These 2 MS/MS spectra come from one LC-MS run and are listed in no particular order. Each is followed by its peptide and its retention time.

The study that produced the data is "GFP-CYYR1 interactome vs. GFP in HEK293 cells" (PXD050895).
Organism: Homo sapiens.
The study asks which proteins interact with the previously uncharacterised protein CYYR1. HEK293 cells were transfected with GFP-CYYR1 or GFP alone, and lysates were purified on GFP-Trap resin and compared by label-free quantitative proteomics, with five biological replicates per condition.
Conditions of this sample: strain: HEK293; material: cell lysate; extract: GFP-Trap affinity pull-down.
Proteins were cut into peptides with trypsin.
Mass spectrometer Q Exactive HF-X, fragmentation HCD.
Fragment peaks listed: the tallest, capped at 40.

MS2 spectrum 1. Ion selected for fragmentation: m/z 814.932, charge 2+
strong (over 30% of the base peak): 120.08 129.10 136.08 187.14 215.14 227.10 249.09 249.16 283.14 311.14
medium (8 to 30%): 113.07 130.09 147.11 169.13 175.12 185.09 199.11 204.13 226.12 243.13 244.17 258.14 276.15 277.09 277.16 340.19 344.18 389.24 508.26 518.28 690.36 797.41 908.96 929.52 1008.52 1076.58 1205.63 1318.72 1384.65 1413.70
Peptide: YFIEFEELQLLGK - confident
Fragment annotation: immonium F at 120.08, y(1)-H2O at 129.10, y(1)-NH3 at 130.09, immonium Y at 136.08, y(1) at 147.11, y(2) at 204.13, a(2) at 283.14, b(2) at 311.14, y(8) at 929.52, y(9) at 1076.58, y(10) at 1205.63, y(11) at 1318.72
Elution time: 94.4 minutes

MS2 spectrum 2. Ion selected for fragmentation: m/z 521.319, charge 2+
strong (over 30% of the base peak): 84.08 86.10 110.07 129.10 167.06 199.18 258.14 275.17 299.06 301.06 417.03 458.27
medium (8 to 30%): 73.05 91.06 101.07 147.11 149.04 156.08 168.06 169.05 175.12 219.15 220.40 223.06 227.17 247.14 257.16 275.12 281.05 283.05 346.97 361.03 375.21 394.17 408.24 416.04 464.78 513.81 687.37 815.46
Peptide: ILKEEPKGK - confident
Fragment annotation: immonium K-NH3 at 84.08, immonium L/I at 86.10, y(1)-H2O at 129.10, y(1) at 147.11, a(2) at 199.18, b(2) at 227.17, y(7)^2 at 408.24, y(8)^2 at 464.78, y(6) at 687.37, y(7) at 815.46
Elution time: 15.7 minutes